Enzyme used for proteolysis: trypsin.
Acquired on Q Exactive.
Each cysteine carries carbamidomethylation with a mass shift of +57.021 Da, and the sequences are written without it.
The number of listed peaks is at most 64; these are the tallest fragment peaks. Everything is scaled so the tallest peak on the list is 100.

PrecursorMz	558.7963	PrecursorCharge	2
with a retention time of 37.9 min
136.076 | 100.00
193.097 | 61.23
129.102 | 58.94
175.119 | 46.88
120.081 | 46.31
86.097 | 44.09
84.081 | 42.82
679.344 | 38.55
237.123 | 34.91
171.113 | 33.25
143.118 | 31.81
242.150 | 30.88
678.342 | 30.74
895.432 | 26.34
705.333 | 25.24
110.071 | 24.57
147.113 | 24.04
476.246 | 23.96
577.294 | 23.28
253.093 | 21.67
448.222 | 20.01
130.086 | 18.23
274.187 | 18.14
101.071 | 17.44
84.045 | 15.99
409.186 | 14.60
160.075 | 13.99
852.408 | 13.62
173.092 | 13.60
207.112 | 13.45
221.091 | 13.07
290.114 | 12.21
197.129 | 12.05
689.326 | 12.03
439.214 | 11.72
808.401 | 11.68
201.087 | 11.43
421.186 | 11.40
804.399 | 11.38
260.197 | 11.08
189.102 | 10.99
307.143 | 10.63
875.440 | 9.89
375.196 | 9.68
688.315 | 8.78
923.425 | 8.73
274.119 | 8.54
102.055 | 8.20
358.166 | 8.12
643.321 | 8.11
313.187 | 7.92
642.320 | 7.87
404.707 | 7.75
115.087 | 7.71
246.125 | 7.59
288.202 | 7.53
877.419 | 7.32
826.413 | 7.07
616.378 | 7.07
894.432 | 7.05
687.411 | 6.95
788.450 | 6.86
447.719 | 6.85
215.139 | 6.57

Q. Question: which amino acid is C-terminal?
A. K (lysine).

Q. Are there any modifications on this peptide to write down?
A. No, none to report.

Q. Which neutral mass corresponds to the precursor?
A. A neutral mass of 1115.578 Da follows from (m/z − 1.00728) × 2.

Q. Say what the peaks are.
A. 129.102: y(1)-H2O, 86.097: immonium L/I, 84.081: immonium K-NH3, 171.113: b(2), 143.118: a(2), 242.150: b(3), 705.333: y(6), 147.113: y(1), 130.086: y(1)-NH3, 290.114: y(2)-NH3, 421.186: y(3), 804.399: y(7), 307.143: y(2), 875.440: y(8), 313.187: b(4)

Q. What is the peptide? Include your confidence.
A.
1. GLAAVGNINCK	0.99

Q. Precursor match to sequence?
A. Theoretical m/z = 558.7951, thus error = +2.1 ppm.

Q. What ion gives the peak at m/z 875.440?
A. Ion: y(8). m/z: 875.440. Corresponds to the last 8 residues (AVGNINCK), charge 1+.

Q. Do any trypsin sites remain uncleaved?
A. None present.